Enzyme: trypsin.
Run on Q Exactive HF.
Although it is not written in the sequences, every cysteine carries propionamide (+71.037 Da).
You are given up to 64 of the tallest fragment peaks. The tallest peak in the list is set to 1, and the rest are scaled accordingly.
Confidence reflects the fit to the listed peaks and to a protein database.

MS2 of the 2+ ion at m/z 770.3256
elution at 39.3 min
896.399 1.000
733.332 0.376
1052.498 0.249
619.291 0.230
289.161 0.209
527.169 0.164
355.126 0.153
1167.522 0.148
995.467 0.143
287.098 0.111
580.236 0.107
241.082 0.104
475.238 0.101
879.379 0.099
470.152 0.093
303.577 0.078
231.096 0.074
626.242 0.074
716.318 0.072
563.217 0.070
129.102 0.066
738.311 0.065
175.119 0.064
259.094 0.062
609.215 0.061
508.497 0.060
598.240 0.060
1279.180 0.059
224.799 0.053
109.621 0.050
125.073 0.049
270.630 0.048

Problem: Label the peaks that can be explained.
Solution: 175.119 [y1], 231.096 [a2], 241.082 [b2-18], 259.094 [b2], 287.098 [internal NDG], 289.161 [y3], 355.126 [b3-18], 470.152 [b4-18], 475.238 [y4], 527.169 [b5-18], 619.291 [y6], 626.242 [b6-18], 716.318 [y7-17], 733.332 [y7], 879.379 [y8-17], 896.399 [y8], 995.467 [y9], 1052.498 [y10], 1167.522 [y11]

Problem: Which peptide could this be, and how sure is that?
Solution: EENDGVYNGSWGGR
Certainty: 0.99

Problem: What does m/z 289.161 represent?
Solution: The identity of the m/z 289.161 peak is y3: the last 3 residues (GGR), charge 1+.

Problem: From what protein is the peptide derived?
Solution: Alpha-aminoadipic semialdehyde dehydrogenase (ALDH7A1, Q2KJC9), residues 49 to 62.

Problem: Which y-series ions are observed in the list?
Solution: y1, y3, y4, y6, y7, y8, y9, y10 and y11.

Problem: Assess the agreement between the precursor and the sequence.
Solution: That is an error of -1.3 ppm, since the calculated m/z is 770.3266.